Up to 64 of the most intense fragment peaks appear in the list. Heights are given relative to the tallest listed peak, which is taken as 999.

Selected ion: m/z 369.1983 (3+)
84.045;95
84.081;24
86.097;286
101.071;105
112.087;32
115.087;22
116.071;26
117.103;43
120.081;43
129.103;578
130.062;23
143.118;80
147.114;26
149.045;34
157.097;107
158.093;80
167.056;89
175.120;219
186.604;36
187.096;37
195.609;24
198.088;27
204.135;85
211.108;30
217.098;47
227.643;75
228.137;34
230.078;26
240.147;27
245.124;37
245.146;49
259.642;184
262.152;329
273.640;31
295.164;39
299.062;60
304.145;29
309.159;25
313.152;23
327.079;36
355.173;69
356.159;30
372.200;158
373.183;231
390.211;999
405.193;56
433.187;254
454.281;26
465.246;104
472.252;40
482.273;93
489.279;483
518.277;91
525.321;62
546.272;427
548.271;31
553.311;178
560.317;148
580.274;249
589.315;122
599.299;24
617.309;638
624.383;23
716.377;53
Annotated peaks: 175.12 y1 +R; 262.15 y2 +S; 390.21 y3 +Q; 195.61 y3(2+); 489.28 y4 +V; 245.15 y4(2+); 560.32 y5 +A; 304.15 b2 +M(ox)R; 433.19 b3 +E; 217.10 b3(2+); 546.27 b4 +L; 273.64 b4(2+); 617.31 b5 +A; 309.16 b5(2+); 716.38 b6 +V; 158.09 y1-17; 245.12 y2-17; 372.20 y3-18; 373.18 y3-17; 186.60 y3-18(2+); 187.10 y3-17(2+); 472.25 y4-17; 240.15 b2-64; 482.27 b4-64; 553.31 b5-64; 599.30 b5-18; 405.19 a3; 518.28 a4; 589.32 a5; 228.14 int VQ; 84.05 immonium E-18; 86.10 immonium L/I; 101.07 immonium Q; 112.09 immonium R-17
Putative peptide: M(ox)RELAVQSR
Match confidence: confident, 99%
Mods: oxidation on M1 | Chemical formula: C44H80N16O15S | Calculated monoisotopic mass: 1104.5710 Da | Precursor error: +1.9 ppm | Intensity explained: 71% | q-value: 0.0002 | Order taken from the database: M1-R2

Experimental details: Recorded for this sample: organism: Arabidopsis thaliana; strain: Columbia; material: submerged culture medium; genotype: wild type; medium: B5 liquid medium with 1% sucrose; extract: Lys-C/trypsin digest. Cleaved with trypsin. These are HCD spectra acquired on Q Exactive.